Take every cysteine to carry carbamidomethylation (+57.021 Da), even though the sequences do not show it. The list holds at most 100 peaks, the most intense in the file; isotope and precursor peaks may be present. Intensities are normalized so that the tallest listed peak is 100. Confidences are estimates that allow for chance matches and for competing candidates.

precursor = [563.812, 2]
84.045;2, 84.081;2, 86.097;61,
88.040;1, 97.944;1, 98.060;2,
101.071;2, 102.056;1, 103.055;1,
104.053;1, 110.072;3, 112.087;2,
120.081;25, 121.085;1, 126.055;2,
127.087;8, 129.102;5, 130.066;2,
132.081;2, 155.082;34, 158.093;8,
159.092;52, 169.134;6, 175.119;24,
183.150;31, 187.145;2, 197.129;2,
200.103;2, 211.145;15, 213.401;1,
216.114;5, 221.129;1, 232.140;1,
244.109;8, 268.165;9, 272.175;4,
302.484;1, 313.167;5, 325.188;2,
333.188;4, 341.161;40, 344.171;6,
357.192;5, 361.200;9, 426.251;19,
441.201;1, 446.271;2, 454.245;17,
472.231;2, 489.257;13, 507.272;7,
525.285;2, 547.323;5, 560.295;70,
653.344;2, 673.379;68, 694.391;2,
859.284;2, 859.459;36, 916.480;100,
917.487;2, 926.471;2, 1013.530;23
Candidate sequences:
1. LPGWLAQWR: firm, 99%
Intensity explained: 88% | Precursor neutral mass: 1125.609 Da
What each peak is: {"916.480": "y7+", "560.295": "y4+", "673.379": "y5+", "86.097": "immonium L/I", "159.092": "immonium W", "341.161": "int(PGW)", "859.459": "y6+", "155.082": "int(PG)", "183.150": "a2+", "175.119": "y1+", "1013.530": "y8+", "426.251": "a4+", "454.245": "b4+", "211.145": "b2+", "489.257": "y3+", "361.200": "y2+", "268.165": "b3+", "127.087": "int(PG-CO)", "244.109": "int(GW)", "158.093": "y1-NH3+", "507.272": "y8++", "344.171": "y2-NH3+", "216.114": "int(GW-CO)", "357.192": "int(GWL)", "525.285": "int(PGWLA)", "84.045": "immonium Q-NH3", "917.487": "y7+ 13C", "653.344": "int(PGWLAQ)", "472.231": "y3-NH3+", "101.071": "immonium Q", "112.087": "immonium R-NH3", "200.103": "int(AQ)"}

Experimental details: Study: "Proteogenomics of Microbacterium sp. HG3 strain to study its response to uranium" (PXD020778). The sample analysed here came from Microbacterium sp. For digestion, trypsin was used. MS instrument: Q Exactive HF.